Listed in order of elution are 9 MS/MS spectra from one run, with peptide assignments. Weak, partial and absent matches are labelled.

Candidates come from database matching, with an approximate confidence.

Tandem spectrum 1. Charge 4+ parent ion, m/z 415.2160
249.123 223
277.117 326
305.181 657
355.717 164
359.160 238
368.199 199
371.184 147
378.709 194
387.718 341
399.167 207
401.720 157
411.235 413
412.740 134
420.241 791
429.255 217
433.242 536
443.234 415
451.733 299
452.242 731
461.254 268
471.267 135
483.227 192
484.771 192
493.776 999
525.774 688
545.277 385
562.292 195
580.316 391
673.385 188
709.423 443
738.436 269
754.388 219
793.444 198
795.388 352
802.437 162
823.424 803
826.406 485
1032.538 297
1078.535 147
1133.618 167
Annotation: 305.181 y3 +SAK | 433.242 y4 +Q | 580.316 y5 +F | 411.235 y8²⁺ +AGI | 461.254 y12³⁺ | 277.117 b2 +FE | 483.227 b8²⁺ | 1078.535 b9 +I | 562.292 y5-H2O | 249.123 a2
Possible sequences:
* FEEM(+15.99)RKAGIFQSAK (confidence 0.90)
Theoretical neutral mass: 1656.8294 Da
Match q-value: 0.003
Protein match: Annexin (Annexin A4, A0A5N4D6Z5)
Protein positions: 347-360

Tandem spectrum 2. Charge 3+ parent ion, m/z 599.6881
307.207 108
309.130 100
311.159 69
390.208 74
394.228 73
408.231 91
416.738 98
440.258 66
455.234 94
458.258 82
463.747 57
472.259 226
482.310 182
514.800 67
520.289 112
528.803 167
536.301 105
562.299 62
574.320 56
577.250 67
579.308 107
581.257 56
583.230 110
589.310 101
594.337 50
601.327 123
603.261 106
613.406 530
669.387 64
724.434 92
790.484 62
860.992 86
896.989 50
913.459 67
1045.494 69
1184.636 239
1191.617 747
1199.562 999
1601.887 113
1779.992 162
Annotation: 613.406 y6 | 307.207 y6²⁺ | 669.387 y12²⁺ | 408.231 b7²⁺ | 472.259 b8²⁺ +Q | 528.803 b9²⁺ +L | 1184.636 b10 +Q | 724.434 y7-NH3 | 463.747 b8-NH3²⁺ | 520.289 b9-NH3²⁺ | 482.310 PGKAK internal
Possible sequences:
* AM(+15.99)KLQNLQLQPGKAKL (confidence 0.90)
Theoretical neutral mass: 1796.0342 Da
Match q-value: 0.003
Protein match: Non-specific lipid-transfer protein (Cadr_000013925, A0A5N4DCD2)
Protein positions: 124-139

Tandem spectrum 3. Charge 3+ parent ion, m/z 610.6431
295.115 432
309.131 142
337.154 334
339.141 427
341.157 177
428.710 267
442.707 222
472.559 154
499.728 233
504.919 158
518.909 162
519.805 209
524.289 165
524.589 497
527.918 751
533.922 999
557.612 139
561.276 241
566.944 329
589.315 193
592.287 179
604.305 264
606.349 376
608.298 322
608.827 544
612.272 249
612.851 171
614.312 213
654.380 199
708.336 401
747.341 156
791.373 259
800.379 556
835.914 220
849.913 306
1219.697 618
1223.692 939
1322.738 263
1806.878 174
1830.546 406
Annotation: 747.341 b7 | 442.707 b8²⁺ +H | 499.728 b9²⁺ +N | 708.336 b12²⁺ +FRN | 800.379 b14²⁺ +PS | 849.913 b15²⁺ +V | 337.154 b6-NH3²⁺ | 791.373 b14-H2O²⁺
Possible sequences:
* DEARFAGHNFRNPSVL (confidence 0.90)
Theoretical neutral mass: 1828.8969 Da
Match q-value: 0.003
Protein match: phosphopyruvate hydratase (Cadr_000029355, A0A5N4C6G2)
Protein positions: 481-496

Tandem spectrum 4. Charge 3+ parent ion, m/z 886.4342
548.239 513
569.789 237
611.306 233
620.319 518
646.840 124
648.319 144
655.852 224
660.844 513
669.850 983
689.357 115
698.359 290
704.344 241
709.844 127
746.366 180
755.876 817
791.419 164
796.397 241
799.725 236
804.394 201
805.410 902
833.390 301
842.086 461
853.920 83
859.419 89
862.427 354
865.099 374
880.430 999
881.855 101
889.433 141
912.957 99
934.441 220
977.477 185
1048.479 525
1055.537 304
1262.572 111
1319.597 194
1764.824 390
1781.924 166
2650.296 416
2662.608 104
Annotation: 548.239 y5 | 704.344 y6 +R | 833.390 y7 +E | 934.441 y8 +T | 1048.479 y9 +N | 1262.572 y11 +DV | 1319.597 y12 +G | 709.844 y13²⁺ +V | 799.725 y21³⁺ | 648.319 b5 | 569.789 b9²⁺ | 620.319 b10²⁺ +T | 669.850 b11²⁺ +V | 698.359 b12²⁺ +G | 755.876 b13²⁺ +D | 805.410 b14²⁺ +V | 862.427 b15²⁺ +N | 912.957 b16²⁺ +T | 977.477 b17²⁺ +E | 1055.537 b18²⁺ +R | 611.306 b10-H2O²⁺ | 660.844 b11-H2O²⁺ | 689.357 b12-H2O²⁺ | 796.397 b14-H2O²⁺ | 853.920 b15-NH3²⁺ | 865.099 p-CH4SO³⁺ | 880.430 p-H2O³⁺
Possible sequences:
* FIYSHYKQATVGDVNTERPGM(+15.99)LD (confidence 0.95)
Theoretical neutral mass: 2656.2592 Da
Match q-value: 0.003
Protein match: Acyl-CoA-binding protein (Cadr_000006694, A0A5N4E7I5)
Protein positions: 27-49

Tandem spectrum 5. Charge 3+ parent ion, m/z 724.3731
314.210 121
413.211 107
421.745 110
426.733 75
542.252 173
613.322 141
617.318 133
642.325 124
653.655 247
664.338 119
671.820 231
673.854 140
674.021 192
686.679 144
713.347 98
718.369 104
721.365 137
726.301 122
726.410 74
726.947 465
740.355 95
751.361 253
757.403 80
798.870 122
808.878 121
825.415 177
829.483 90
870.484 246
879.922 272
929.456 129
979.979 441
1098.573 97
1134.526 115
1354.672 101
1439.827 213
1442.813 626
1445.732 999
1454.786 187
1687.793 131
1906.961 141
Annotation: 542.252 y5 | 825.415 y8 +PSV | 413.211 y8²⁺ | 671.820 y13²⁺ | 740.355 y14²⁺ +H | 808.878 y15²⁺ +H | 1687.793 y16 +A | 879.922 y17²⁺ +A | 929.456 y18²⁺ +V | 979.979 y19²⁺ +T | 653.655 y19³⁺ | 686.679 y20³⁺ +V | 314.210 b3 +LVT | 829.483 b8 | 1098.573 b11 +PGD | 673.854 b13²⁺ +FT | 1906.961 b19-H2O | 718.369 p-H2O³⁺
Possible sequences:
* LVTVAAHHPGDFTPSVHASLD (confidence 0.99)
Theoretical neutral mass: 2170.0807 Da
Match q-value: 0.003

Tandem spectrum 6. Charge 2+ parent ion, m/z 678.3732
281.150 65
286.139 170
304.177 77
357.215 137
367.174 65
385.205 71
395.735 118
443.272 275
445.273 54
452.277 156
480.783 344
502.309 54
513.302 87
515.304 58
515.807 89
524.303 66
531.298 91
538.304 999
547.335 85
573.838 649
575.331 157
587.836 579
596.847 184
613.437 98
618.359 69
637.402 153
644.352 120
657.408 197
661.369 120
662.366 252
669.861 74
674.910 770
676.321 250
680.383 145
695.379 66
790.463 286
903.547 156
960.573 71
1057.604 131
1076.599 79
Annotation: 281.150 y2 +VY | 304.177 b2 +FR | 575.331 b5 +ASL | 662.366 b6 +S | 790.463 b7 +K | 395.735 b7²⁺ | 903.547 b8 +L | 452.277 b8²⁺ | 960.573 b9 +G | 480.783 b9²⁺ | 538.304 b10²⁺ +D | 587.836 b11²⁺ +V | 644.352 b6-H2O | 443.272 b8-H2O²⁺ | 1057.604 b10-H2O | 547.335 a5 | 669.861 p-NH3²⁺ | 286.139 LGD internal | 385.205 LGDV internal
Possible sequences:
* FRASLSKLGDVY (confidence 0.99)
Theoretical neutral mass: 1354.7245 Da
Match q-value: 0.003
Protein match: Phosphoglycerate kinase (Cadr_000003108, A0A5N4C286)
Protein positions: 150-161

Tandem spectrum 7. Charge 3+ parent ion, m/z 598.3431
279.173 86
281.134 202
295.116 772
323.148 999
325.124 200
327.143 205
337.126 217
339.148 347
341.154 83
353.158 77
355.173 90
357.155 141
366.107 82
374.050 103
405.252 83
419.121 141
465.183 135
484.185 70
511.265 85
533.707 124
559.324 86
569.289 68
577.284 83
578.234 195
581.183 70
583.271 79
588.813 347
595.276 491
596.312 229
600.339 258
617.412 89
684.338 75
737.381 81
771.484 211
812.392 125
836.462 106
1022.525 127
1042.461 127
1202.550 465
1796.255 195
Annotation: 569.289 y4 | 684.338 y5 +D | 812.392 y6 +Q | 1022.525 y8 +PL | 588.813 y10²⁺ +PG | 617.412 b5 | 771.484 b7 +PG | 405.252 y3-NH3
Possible sequences:
* VIKYLPGPLQDM(+15.99)FKK (confidence 0.45)
* VLKYLPGPLQDM(+15.99)FKK (confidence 0.45)
I/L variants: identical fragment masses.

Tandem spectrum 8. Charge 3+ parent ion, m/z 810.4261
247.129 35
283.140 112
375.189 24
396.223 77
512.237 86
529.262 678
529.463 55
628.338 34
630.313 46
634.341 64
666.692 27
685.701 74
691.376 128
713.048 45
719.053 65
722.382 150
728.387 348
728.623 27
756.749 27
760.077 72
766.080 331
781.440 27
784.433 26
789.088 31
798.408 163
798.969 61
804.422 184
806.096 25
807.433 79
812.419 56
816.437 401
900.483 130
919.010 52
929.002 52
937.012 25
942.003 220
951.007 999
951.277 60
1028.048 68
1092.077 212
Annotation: 247.129 y2 +LD | 375.189 y3 +Q | 529.262 y5 +PG | 630.313 y6 +T | 798.408 y8 +PA | 816.437 b13²⁺ | 900.483 b15²⁺ +PA | 951.007 b16²⁺ +T | 1028.048 b18²⁺ +PG | 1092.077 b19²⁺ +Q | 807.433 b13-H2O²⁺ | 942.003 b16-H2O²⁺ | 789.088 p-CH4SO³⁺ | 804.422 p-H2O³⁺ | 283.140 PGQ internal | 396.223 PGQL internal
Possible sequences:
* (+42.01)-M(+15.99)DPKDRKKIQFSVPATPGQLD (confidence 0.80)

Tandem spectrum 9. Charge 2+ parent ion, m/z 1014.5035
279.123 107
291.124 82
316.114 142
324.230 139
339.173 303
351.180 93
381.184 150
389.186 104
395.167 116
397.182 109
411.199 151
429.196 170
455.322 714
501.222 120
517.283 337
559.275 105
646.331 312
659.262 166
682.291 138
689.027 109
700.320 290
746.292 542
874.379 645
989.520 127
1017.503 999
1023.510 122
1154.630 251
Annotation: 455.322 y4 | 1154.630 y11 | 316.114 b3 +ADE | 429.196 b4 +L | 659.262 b6 +DD | 746.292 b7 +S | 874.379 b8 +K | 411.199 b4-H2O | 324.230 PLI internal
Possible sequences:
* ADELDDSKPPPSSSM(+15.99)PLIL (confidence 0.90)
Theoretical neutral mass: 2026.9769 Da
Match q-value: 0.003
Protein match: Dystroglycan 1 (Cadr_000020343, A0A5N4CYC1)
Protein positions: 634-652

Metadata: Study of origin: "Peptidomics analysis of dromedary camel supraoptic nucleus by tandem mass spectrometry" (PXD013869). The analysed material came from Camelus dromedarius. Supraoptic nucleus extracted in aqueous 2,5-dihydroxybenzoic acid; extracts pooled by season, fractionated on C18 HPLC (HFBA) every 2 min; selected fractions analysed by nano-LC (PepMap C18, formic acid/acetonitrile) MS/MS on Bruker Impact HD with CaptiveSpray. Sample details: run type: fraction series; material: supraoptic nucleus; setting: summer; extract: aqueous 2,5-dihydroxybenzoic acid extract, C18 HPLC fraction. The samples were not digested with a protease. MS instrument: impact HD.